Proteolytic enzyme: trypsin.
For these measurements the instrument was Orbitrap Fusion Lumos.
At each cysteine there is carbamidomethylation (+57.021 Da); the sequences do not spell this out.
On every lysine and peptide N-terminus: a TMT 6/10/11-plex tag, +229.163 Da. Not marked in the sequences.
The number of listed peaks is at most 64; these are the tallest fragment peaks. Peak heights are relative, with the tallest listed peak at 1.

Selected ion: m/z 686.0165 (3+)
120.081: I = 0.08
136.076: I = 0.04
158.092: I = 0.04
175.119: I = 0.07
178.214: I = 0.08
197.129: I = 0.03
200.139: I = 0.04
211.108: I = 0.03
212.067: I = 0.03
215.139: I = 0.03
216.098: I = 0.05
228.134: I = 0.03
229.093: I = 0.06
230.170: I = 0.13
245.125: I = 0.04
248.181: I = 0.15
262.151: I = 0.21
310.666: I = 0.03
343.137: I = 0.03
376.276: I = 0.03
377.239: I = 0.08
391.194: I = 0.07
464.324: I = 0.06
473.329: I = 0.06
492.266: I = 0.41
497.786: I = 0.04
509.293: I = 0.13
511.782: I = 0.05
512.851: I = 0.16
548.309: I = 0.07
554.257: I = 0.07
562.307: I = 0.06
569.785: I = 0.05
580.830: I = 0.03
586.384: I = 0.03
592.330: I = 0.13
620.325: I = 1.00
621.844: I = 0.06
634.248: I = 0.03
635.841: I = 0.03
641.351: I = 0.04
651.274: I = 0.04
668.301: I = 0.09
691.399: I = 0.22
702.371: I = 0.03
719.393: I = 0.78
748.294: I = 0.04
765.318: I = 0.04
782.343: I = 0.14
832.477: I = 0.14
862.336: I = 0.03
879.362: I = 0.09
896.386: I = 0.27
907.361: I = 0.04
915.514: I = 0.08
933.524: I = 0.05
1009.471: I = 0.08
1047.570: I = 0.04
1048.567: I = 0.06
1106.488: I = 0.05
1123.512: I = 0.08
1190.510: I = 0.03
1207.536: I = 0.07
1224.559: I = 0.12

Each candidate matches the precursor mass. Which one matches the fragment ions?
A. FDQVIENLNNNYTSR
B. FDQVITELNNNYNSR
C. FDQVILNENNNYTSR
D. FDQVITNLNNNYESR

Select D (FDQVITNLNNNYESR). Ion types: b and y; matched: 8 for A, 10 for B, 8 for C and 17 for D.

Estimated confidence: 99%
Identified fragments:
120.081	imm(F)
136.076	imm(Y)
158.092	y_1-17
175.119	y_1
197.129	internal-IT-18
200.139	internal-QV-28
215.139	internal-IT
216.098	internal-TN
228.134	internal-QV
229.093	internal-NN
230.170	tag ion
245.125	y_2-17
262.151	y_2
343.137	internal-NNN
377.239	b_1
391.194	y_3
492.266	b_2
554.257	y_4
592.330	a_3
620.325	b_3
651.274	y_5-17
668.301	y_5
691.399	a_4
702.371	b_4-17
719.393	b_4
765.318	y_6-17
782.343	y_6
832.477	b_5
879.362	y_7-17
896.386	y_7
915.514	b_6-18
933.524	b_6
1009.471	y_8
1047.570	b_7
1106.488	y_9-17
1123.512	y_9
1207.536	y_10-17
1224.559	y_10